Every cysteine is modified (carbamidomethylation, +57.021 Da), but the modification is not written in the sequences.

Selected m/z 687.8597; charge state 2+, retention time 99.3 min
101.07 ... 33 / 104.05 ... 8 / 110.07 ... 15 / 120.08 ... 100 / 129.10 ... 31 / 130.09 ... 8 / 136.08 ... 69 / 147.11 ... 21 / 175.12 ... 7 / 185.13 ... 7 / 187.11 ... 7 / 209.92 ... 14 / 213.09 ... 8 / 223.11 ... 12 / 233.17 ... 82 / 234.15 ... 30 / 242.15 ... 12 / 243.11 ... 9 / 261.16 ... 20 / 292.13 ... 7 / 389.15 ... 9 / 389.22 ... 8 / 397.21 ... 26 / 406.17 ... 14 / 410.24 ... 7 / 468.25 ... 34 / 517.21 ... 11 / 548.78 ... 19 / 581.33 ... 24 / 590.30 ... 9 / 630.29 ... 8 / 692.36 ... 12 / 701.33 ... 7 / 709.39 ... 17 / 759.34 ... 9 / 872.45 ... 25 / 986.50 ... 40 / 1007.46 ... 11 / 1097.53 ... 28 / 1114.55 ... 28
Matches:
1. FLQNYQLAYSK (99%)
Chemical formula: C65H95N15O18
Precursor mass error: +5.0 ppm
Intensity explained: 83%
Backbone bonds with an ion: 9 of 10
From protein: IgGFc-binding protein (FCGBP, Q9Y6R7)
Neutral mass: 1373.705 Da
Stretches of unproven order: F1-L2
Fragment assignments: 147.11 y1+ | 234.15 y2+ | 397.21 y3+ | 468.25 y4+ | 581.33 y5+ | 709.39 y6+ | 872.45 y7+ | 986.50 y8+ | 1114.55 y9+ | 261.16 b2+ | 389.22 b3+ | 129.10 y1-H2O+ | 130.09 y1-NH3+ | 692.36 y6-NH3+ | 1097.53 y9-NH3+ | 548.78 y9-H2O++ | 233.17 a2+ | 185.13 int LA | 242.15 int LQ | 243.11 int QN | 292.13 int YQ | 406.17 int QNY | 101.07 immonium Q | 120.08 immonium F | 136.08 immonium Y

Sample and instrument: Organism(s): Homo sapiens. Sample details: material: stimulated saliva; extract: LysC and trypsin digest; method: nano-LC C18 reversed phase, Q Exactive HF, top12 DDA HCD. The fragmentation method was HCD.